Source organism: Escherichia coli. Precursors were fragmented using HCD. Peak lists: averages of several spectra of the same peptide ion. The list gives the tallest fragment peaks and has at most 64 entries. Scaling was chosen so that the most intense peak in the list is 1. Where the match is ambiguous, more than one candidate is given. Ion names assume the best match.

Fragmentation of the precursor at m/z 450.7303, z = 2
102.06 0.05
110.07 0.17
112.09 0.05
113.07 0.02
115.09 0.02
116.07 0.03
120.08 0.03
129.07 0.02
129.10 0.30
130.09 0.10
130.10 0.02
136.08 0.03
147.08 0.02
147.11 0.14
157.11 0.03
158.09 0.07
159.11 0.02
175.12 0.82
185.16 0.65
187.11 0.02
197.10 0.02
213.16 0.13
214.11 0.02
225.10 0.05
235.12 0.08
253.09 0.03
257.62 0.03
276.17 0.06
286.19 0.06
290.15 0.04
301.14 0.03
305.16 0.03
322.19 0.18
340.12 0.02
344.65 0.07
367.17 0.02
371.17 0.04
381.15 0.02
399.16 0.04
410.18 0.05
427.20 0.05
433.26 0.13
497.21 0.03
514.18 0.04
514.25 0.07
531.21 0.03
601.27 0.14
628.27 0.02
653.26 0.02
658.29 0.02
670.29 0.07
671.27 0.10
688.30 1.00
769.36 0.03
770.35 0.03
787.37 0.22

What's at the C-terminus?
R, arginine.

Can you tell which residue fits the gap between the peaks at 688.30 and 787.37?
The interval measures 99.07 and matches valine (V), residue mass 99.07.

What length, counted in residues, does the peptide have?
A total of 8 residues.

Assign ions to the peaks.
y1 +R at 175.12 | y2 +D at 290.15 | y3 +H at 427.20 | y4 2+ +S at 257.62 | y5 +S at 601.27 | y5 2+ at 301.14 | y6 +S at 688.30 | y6 2+ at 344.65 | y7 +V at 787.37 | b2 +IV at 213.16 | y1-H2O at 157.11 | y1-NH3 at 158.09 | y3-NH3 at 410.18 | y4-NH3 at 497.21 | y6-H2O at 670.29 | y6-NH3 at 671.27 | y7-H2O at 769.36 | y7-NH3 at 770.35 | a2 at 185.16 | internal VS-CO at 159.11 | internal VS at 187.11 | internal SH-CO at 197.10 | internal SH at 225.10 | internal HD at 253.09 | internal SHD at 340.12 | internal SSSH at 399.16 | imm(H) at 110.07 | imm(R-NH3) at 112.09

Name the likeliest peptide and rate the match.
1) IVSSSHDR	0.99

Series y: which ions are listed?
y1, y2, y3, y4, y5, y6 and y7.

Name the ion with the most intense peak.
m/z 688.30: y6, the last 6 residues (SSSHDR), charge 1+.